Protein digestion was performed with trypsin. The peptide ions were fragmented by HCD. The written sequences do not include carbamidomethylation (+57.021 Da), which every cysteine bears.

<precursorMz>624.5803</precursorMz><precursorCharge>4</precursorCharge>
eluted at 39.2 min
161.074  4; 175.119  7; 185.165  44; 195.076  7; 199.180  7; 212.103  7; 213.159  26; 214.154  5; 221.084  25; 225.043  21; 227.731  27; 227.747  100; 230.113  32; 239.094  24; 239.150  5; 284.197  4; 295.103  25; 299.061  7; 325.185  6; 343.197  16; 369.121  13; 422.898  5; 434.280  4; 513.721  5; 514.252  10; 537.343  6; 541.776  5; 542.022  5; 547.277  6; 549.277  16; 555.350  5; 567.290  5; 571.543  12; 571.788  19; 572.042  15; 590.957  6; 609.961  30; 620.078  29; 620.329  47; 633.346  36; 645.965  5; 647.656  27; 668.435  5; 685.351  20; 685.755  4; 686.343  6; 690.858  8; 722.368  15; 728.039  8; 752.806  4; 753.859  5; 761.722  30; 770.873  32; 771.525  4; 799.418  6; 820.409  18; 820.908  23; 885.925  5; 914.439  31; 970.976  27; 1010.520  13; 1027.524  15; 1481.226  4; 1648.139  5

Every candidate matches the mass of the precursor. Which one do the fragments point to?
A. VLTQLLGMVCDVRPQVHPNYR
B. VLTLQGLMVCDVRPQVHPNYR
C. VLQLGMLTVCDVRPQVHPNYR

(A)

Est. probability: 99%
Ions assigned:
175.119 y_1
185.165 a_2
212.103 int PN
213.159 b_2
230.113 int TQ
284.197 int LLG
325.185 int PQV
343.197 int LTQ
514.252 y_12 3+
537.343 b_5-H2O
547.277 y_13 3+
549.277 y_4
555.350 b_5
571.543 y_19 4+
590.957 y_14 3+
609.961 y_15 3+
620.078 parent-H2O 4+
620.329 parent-NH3 4+
633.346 y_10 2+
647.656 y_16 3+
668.435 b_6
685.351 y_17 3+
686.343 y_5
690.858 y_11 2+
728.039 y_18 3+
761.722 y_19 3+
770.873 y_12 2+
799.418 y_20 3+
820.409 y_13 2+
820.908 y_13 2+ 13C
885.925 y_14 2+
914.439 y_15 2+
970.976 y_16 2+
1010.520 y_8
1027.524 y_17 2+